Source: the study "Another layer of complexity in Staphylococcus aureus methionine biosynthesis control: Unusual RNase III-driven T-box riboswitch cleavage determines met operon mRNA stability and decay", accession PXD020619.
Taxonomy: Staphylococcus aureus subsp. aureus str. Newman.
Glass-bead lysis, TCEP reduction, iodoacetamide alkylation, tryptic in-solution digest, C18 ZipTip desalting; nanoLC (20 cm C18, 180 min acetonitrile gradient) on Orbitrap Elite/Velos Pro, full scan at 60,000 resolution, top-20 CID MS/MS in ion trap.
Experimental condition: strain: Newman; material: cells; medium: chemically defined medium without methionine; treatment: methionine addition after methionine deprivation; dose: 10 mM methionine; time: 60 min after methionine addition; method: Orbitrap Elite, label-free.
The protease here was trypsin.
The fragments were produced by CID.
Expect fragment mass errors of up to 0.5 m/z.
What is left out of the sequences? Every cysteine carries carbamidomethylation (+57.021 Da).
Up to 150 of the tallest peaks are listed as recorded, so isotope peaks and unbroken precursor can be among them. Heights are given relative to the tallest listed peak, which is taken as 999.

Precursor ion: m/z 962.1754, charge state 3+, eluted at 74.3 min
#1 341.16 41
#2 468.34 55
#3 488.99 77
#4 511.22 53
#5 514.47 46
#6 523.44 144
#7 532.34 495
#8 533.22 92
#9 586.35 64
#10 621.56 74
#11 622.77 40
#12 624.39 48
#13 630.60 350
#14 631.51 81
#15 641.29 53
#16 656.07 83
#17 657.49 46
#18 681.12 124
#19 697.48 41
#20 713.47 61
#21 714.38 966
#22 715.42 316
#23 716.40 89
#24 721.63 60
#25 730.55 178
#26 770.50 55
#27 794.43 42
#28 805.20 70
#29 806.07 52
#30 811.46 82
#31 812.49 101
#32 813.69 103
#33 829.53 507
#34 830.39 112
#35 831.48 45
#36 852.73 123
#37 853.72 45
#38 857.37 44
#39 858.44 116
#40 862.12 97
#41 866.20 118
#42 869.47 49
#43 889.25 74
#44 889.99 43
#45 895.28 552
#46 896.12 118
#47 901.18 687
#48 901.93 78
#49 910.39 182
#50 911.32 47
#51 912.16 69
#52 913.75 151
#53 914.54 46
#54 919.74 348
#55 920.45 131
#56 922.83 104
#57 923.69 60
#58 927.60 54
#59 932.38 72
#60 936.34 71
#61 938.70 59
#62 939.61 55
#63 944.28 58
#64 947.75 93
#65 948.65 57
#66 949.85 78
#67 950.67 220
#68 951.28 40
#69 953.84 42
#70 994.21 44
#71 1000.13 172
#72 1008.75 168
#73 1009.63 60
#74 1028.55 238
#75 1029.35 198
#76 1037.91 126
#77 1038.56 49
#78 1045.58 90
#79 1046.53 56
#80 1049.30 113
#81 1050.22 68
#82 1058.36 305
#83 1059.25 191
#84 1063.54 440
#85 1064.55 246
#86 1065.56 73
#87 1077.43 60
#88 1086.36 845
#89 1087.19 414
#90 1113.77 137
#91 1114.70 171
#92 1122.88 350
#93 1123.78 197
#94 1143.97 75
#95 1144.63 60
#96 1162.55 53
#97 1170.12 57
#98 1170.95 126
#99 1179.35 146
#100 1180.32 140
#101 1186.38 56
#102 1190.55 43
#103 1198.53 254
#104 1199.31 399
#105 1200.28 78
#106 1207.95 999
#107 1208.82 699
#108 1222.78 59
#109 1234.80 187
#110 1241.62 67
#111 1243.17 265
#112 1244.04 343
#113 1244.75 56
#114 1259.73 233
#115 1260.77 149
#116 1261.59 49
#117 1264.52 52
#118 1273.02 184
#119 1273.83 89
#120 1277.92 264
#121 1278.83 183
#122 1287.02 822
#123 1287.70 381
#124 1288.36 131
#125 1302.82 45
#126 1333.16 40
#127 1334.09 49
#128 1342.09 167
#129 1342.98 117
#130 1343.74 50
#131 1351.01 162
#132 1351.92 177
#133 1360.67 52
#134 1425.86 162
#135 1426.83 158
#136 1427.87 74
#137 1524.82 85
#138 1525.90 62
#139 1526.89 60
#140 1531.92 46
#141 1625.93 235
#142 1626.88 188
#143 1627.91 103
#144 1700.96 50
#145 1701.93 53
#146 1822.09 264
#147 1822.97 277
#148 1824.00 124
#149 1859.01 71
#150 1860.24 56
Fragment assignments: y3+ +PPK 341.16, y5+ +CR 657.49, y6+ +G 714.38, y7+ +N(+0.98) 829.53, y9+ +PH 1063.54, y9++ 532.34, y10+ +V 1162.55, y11+ +P 1259.73, y11++ 630.60, y12++ +T 681.12, y13++ +V 730.55, y15++ +RD 866.20, y16++ +I 922.83, y18++ +TA 1008.75, y19++ +V 1058.36, y20++ +E 1122.88, y21++ +L 1179.35, y22++ +G 1207.95, y23++ +A 1243.17, y24++ +S 1287.02, y24+++ 858.44, y25++ +Q 1351.01, y25+++ 901.18, b7+ 641.29, b8+ +E 770.50, b9+ +V 869.47, b13++ 656.07, b14+ +D 1425.86, b14++ 713.47, b15+ +V 1524.82, b16+ +T 1625.93, b16++ 813.69, b17++ +P 862.12, b18+ +V 1822.09, b20++ +PH 1028.55, b21++ +N(+0.98) 1086.36, b22++ +G 1114.70, b24++ +CR 1273.02, y7-H2O+ 811.46, y7-NH3+ 812.49, y9-H2O+ 1045.58, y10-H2O+ 1144.63, y11-H2O+ 1241.62, y19-H2O++ 1049.30, y20-H2O++ 1113.77, y24-H2O++ 1277.92, b7-NH3+ 624.39, b26+++ or y16-H2O++ 913.75, y6+ iso1 715.42, y7+ iso1 830.39, y9+ iso1 1064.55, y11+ iso1 1260.77, b14+ iso1 1426.83, b15+ iso1 1525.90, b16+ iso1 1626.88, b18+ iso1 1822.97
Best candidate: ALQSAGLEVTAIRDVTPVPHN(+0.98)GCRPPK (prob. 0.95)
PTMs: deamidation on N21
Formula: C124H206N38O39S
Share of listed intensity explained: 55%
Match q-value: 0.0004
Residues whose order the peaks leave open: A1-L2, T10-A11, P19-H20, C23-R24, P25-K27